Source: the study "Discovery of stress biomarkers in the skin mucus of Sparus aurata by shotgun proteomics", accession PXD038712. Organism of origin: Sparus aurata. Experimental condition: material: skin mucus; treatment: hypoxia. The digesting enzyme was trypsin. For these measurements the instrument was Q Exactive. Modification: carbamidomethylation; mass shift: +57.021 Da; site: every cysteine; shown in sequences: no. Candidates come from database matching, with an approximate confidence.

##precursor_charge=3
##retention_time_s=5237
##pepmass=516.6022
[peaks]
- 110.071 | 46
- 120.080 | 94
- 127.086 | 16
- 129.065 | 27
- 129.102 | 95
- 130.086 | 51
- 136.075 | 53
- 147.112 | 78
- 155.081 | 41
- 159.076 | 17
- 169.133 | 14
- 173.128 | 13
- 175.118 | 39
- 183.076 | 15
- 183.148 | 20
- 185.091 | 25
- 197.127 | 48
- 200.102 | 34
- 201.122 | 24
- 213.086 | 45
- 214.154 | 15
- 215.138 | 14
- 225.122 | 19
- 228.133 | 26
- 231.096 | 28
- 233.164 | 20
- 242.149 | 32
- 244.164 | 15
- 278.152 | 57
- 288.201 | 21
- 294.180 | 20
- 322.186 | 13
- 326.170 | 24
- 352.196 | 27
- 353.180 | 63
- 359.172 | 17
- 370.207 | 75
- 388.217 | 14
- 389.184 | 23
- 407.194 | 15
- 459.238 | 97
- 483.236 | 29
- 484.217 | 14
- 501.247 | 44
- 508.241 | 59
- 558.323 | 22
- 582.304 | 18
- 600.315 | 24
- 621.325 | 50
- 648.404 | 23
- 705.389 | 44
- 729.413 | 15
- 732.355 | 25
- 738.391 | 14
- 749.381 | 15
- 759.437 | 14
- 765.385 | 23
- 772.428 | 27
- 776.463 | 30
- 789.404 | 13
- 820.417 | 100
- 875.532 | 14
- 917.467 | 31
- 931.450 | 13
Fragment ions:
129.102 → y1-H2O
130.086 → y1-NH3
147.112 → y1
197.127 → internal LT-H2O
200.102 → internal QA
213.086 → internal TE-H2O
214.154 → a2
215.138 → internal LT
225.122 → b2-NH3
228.133 → internal VQ
231.096 → internal TE
242.149 → b2
278.152 → y2
352.196 → b3-H2O
353.180 → b3-NH3
359.172 → internal QMV
370.207 → b3
389.184 → y3-H2O
407.194 → y3
483.236 → b4-H2O
484.217 → b4-NH3
501.247 → b4
508.241 → y4
582.304 → b5-H2O
600.315 → b5
621.325 → y5
732.355 → y6-NH3
749.381 → y6
820.417 → y7
931.450 → y8-NH3
Sequence: QLQMVQAQLTEMK - 0.99
Modifications: none; Molecular formula: C65H114N18O21S2; Theoretical neutral mass: 1546.7847 Da; Precursor mass error: +0.0 ppm; Bonds covered: 11 of 12; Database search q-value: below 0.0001; Protein: Myosin-9 (MYH9, A0A671YF00); Residues: 1370-1382; Species: Sparus aurata